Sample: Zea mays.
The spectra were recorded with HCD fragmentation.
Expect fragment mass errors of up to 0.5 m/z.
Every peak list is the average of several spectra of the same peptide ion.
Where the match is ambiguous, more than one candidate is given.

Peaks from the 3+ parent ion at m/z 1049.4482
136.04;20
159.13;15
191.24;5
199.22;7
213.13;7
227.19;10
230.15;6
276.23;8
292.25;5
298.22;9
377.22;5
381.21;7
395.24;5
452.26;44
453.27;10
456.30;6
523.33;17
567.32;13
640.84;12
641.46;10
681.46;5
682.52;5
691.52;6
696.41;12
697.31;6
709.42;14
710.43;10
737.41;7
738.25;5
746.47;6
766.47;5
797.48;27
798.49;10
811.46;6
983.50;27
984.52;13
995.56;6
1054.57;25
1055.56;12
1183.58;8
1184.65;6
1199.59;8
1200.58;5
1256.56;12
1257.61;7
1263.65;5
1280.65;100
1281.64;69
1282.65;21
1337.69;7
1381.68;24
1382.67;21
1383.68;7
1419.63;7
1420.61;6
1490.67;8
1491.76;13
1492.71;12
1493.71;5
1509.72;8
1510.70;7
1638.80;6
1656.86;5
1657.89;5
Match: GAHDAAWGNDGFGYAFQTPEAWTEDGGYR [almost certain]
PTMs: none | Elemental formula: C141H184N38O46 | Calculated monoisotopic mass: 3145.3227 Da | Explained intensity: 79% | Backbone bonds with an ion: 19 of 28
Marked peaks: 395.24 -> y3 | 567.32 -> y5 | 696.41 -> y6 | 797.48 -> y7 | 983.50 -> y8 | 1054.57 -> y9 | 1183.58 -> y10 | 1280.65 -> y11 | 640.84 -> y11^2 | 1381.68 -> y12 | 1509.72 -> y13 | 1656.86 -> y14 | 381.21 -> b4 | 191.24 -> b4^2 | 523.33 -> b6 | 709.42 -> b7 | 766.47 -> b8 | 995.56 -> b10 | 1199.59 -> b12 | 1256.56 -> b13 | 1419.63 -> b14 | 1490.67 -> b15 | 377.22 -> y3-18 | 1263.65 -> y11-17 | 1491.76 -> y13-18 | 1638.80 -> y14-18 | 681.46 -> a7 | 452.26 -> y4 or b5 | 136.04 -> imm. Y | 159.13 -> imm. W | 697.31 -> y6 iso1 | 798.49 -> y7 iso1 | 984.52 -> y8 iso1 | 1055.56 -> y9 iso1 | 1184.65 -> y10 iso1 | 1200.58 -> b12 iso1 | 1257.61 -> b13 iso1 | 1281.64 -> y11 iso1 | 1382.67 -> y12 iso1 | 1420.61 -> b14 iso1 | 1510.70 -> y13 iso1 | 1657.89 -> y14 iso1